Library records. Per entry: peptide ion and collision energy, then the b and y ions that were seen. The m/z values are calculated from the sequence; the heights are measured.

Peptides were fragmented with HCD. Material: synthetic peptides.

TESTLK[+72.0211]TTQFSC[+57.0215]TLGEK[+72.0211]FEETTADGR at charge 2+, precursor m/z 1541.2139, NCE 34
```
175.119 (36) y1
231.098 (32) b2
232.140 (100) y2
347.167 (19) y3
418.204 (25) y4
419.177 (13) b4
519.252 (32) y5
532.261 (18) b5
620.300 (33) y6
749.342 (38) y7
878.385 (20) y8
1025.453 (40) y9
1225.570 (31) y10
1411.634 (54) y12
1524.718 (26) y13
```

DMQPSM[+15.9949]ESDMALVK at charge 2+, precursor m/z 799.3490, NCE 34
```
147.113 (90) y1
246.181 (31) y2
247.075 (63) b2
359.265 (14) y3
375.133 (16) b3
520.244 (19) y9^2
561.343 (17) y5
612.286 (19) y11^2
892.444 (30) y8
1039.480 (29) y9
1126.512 (40) y10
1223.565 (100) y11
```

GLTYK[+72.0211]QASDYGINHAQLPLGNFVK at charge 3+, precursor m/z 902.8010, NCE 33
```
147.113 (53) y1
171.113 (39) b2
197.128 (35) y3^2
246.181 (28) y2
254.150 (56) y4^2
272.160 (62) b3
382.203 (23) b6^2
393.250 (19) y3
564.314 (27) y5
669.370 (10) y12^2
742.357 (16) b13^2
774.451 (100) y7
835.954 (16) y15^2
887.535 (36) y8
936.984 (28) y17^2
972.502 (31) y18^2
1015.594 (15) y9
1036.532 (29) y19^2
1086.631 (31) y10
1223.690 (15) y11
1268.645 (13) y22^2
1337.732 (28) y12
1483.706 (62) b13
```

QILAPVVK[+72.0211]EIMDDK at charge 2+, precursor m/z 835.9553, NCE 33
```
147.113 (8) y1
242.150 (38) b2
262.140 (11) y2
355.234 (24) b3
377.167 (9) y3
426.271 (6) b4
508.207 (12) y4
525.263 (1) y8^2
621.291 (16) y5
623.323 (15) y10^2
658.842 (2) y11^2
750.334 (16) y6
950.450 (24) y7
1049.518 (27) y8
1148.587 (8) y9
1245.640 (100) y10
1316.677 (28) y11
1429.761 (31) y12
```

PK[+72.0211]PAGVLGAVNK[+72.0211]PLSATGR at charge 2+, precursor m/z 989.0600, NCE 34
```
175.119 (13) y1
232.140 (5) y2
298.176 (95) b2
333.188 (6) y3
404.225 (6) y4
466.266 (7) b4
491.257 (9) y5
523.287 (5) b5
622.356 (6) b6
687.393 (4) b13^2
701.394 (35) y7
735.440 (7) b7
840.476 (9) y17^2
863.499 (3) b9
901.510 (8) y8
940.534 (5) y18^2
1015.553 (21) y9
1114.621 (19) y10
1185.659 (11) y11
1242.680 (63) y12
1355.764 (43) y13
1454.833 (8) y14
1511.854 (20) y15
1582.891 (7) y16
1679.944 (100) y17
```

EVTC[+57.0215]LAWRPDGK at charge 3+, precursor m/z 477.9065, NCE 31
```
147.113 (100) y1
204.134 (29) y2
229.118 (8) b2
286.661 (1) y5^2
319.161 (1) y3
379.701 (4) y6^2
415.219 (17) y7^2
416.214 (13) y4
471.761 (24) y8^2
551.777 (27) y9^2
557.279 (1) b9^2
572.315 (5) y5
602.301 (23) y10^2
651.835 (1) y11^2
674.318 (1) b6
758.394 (18) y6
829.432 (18) y7
942.516 (12) y8
```

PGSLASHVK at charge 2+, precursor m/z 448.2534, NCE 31
```
147.113 (100) y1
155.081 (87) b2
242.114 (64) b3
246.181 (26) y2
325.666 (70) b7^2
355.198 (10) b4
371.216 (5) y7^2
470.272 (30) y4
541.309 (56) y5
650.326 (40) b7
654.393 (20) y6
741.425 (41) y7
798.447 (95) y8
```

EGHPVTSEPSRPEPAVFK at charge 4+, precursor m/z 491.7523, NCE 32
```
147.113 (28) y1
187.071 (1) b2
197.128 (3) y3^2
260.629 (2) b5^2
281.173 (2) y5^2
294.181 (26) y2
324.130 (10) b3
354.669 (1) b7^2
376.545 (18) y10^3
393.250 (4) y3
421.183 (3) b4
464.287 (4) y4
467.717 (1) b9^2
472.272 (3) y8^2
482.253 (2) y13^3
515.275 (1) y14^3
515.788 (8) y9^2
520.251 (6) b5
524.586 (1) b15^3
547.626 (1) y15^3
561.340 (7) y5
564.314 (100) y10^2
589.283 (1) b11^2
612.320 (1) y17^3
621.299 (3) b6
628.835 (5) y11^2
690.382 (1) y6
708.331 (4) b7
722.875 (8) y13^2
772.409 (1) y14^2
787.435 (2) y7
820.936 (1) y15^2
837.374 (3) b8
1030.568 (1) y9
1127.621 (1) y10
1343.695 (1) y12
```

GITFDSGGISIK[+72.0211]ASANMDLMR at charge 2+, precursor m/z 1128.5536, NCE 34
```
171.113 (12) b2
175.119 (100) y1
272.160 (25) b3
419.243 (24) y3
937.423 (36) y8
1008.460 (51) y9
1208.576 (67) y10
1321.660 (38) y11
1408.692 (95) y12
1578.798 (25) y14
1635.819 (19) y15
```

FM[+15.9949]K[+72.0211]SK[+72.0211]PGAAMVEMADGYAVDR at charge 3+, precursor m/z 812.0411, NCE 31
```
175.119 (95) y1
195.111 (1) y3^2
290.146 (19) y2
295.111 (11) b2
312.161 (10) y5^2
389.214 (16) y3
391.691 (7) b5^2
440.218 (7) b6^2
460.251 (14) y4
468.728 (39) b7^2
495.227 (49) b3
504.247 (100) b8^2
539.766 (65) b9^2
582.259 (12) b4
605.286 (5) b10^2
623.315 (22) y5
680.336 (87) y6
719.341 (14) b12^2
782.375 (35) b5
795.363 (91) y7
820.380 (2) b14^2
866.400 (48) y8
879.428 (3) b6
926.932 (7) y17^2
936.450 (13) b7
970.448 (3) y18^2
997.441 (38) y9
1007.487 (6) b8
1078.524 (32) b9
1126.483 (53) y10
1209.564 (4) b10
1225.552 (16) y11
1356.592 (3) y12
1427.629 (19) y13
```

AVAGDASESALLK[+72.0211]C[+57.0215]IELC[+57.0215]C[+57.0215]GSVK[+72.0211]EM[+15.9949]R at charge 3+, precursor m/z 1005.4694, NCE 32
```
171.113 (56) b2
175.119 (79) y1
242.150 (28) b3
299.171 (7) b4
322.154 (30) y2
414.198 (15) b5
451.197 (51) y3
485.235 (33) b6
643.335 (16) b13^2
651.313 (100) y4
750.381 (16) y5
779.893 (16) b15^2
788.342 (8) b9
859.379 (9) b10
894.435 (87) y7
972.463 (34) b11
1285.663 (11) b13
1569.707 (9) y12
```